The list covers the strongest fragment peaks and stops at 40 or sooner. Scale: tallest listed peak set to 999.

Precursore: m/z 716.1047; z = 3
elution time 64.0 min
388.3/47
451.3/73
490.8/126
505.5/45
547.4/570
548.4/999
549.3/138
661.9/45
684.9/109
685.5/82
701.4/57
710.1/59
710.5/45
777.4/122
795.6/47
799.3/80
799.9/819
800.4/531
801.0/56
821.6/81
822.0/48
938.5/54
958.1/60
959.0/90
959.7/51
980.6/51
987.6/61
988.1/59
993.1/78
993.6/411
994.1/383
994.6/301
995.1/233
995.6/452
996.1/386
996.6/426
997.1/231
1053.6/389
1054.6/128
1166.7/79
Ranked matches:
1. [TMTpro]-TVTFANDLK[TMTpro]PK[TMTpro] [near certain]
Molecular formula: C80[13C]21H167N17[15N]6O26
Calculated monoisotopic mass: 2145.2979 Da
Error: -2.6 ppm
Matched intensity: 44%
Backbone bonds with an ion: 7 of 10
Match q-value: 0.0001
From protein: Inhibitor of nuclear factor kappa-B kinase-interacting protein (IKBIP, Q70UQ0)
Position in protein: 273-283
Observed mass: 2145.292 Da
Residues whose order the peaks leave open: T1-V2, T3-A5
Fragment assignments: {"451.3": "y1", "548.4": "y2", "980.6": "y3", "490.8": "y3²⁺", "547.4": "y4²⁺", "661.9": "y6²⁺", "821.6": "y9²⁺", "505.5": "b2", "938.5": "b6", "1053.6": "b7", "1166.7": "b8", "799.9": "b9²⁺", "549.3": "y2 M+1", "1054.6": "b7 M+1"}

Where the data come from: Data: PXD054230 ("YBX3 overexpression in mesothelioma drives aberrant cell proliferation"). The sample was sourced from Homo sapiens. The study examines changes in RNA-binding proteins in malignant pleural mesothelioma using orthogonal organic phase separation (OOPS). Interfaces (RNA-bound proteins) and inputs (total proteome) of three patient-derived mesothelioma cell lines and healthy primary control cells grown under standard conditions were TMT-multiplexed and analysed, with each deposited result covering all cell lines. The protease here was trypsin. Acquired on Orbitrap Fusion Lumos with CID. Low-resolution MS/MS; allow 0.5 m/z on fragment masses.